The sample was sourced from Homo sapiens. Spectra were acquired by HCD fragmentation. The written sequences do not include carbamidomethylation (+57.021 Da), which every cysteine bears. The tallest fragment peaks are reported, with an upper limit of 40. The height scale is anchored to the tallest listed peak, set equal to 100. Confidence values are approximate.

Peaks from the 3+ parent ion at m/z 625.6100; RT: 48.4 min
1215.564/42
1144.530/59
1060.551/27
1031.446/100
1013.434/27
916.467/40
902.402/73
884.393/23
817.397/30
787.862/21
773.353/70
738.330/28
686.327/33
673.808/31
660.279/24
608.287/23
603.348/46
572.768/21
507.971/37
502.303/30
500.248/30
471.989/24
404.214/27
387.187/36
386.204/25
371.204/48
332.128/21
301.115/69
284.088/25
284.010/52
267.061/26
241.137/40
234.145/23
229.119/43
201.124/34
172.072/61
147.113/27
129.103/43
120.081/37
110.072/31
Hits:
1. NGEVEMALEESWEHSK (0.90)
PTMs: none
Formula: C79H119N21O30S
Monoisotopic mass: 1873.8152 Da
Precursor mass error: -3.8 ppm
Protein match: Eukaryotic peptide chain release factor GTP-binding subunit ERF3B (GSPT2, Q8IYD1)
Protein positions: 139-154
Precursor neutral mass: 1873.808 Da
Order taken from the database: N1-G2
Peak assignments: 110.072 is immonium H, 129.103 is y1-H2O, 147.113 is y1, 172.072 is b2, 201.124 is internal-EV-CO, 229.119 is internal-EV, 234.145 is y2, 284.088 is b3-NH3, 301.115 is b3, 332.128 is internal-EMA, 371.204 is y3, 387.187 is y6++, 500.248 is y4, 572.768 is y9++, 608.287 is y10++, 673.808 is y11++, 686.327 is y5, 738.330 is y12++, 773.353 is y6, 787.862 is y13++, 884.393 is y7-H2O, 902.402 is y7, 1013.434 is y8-H2O, 1031.446 is y8, 1144.530 is y9, 1215.564 is y10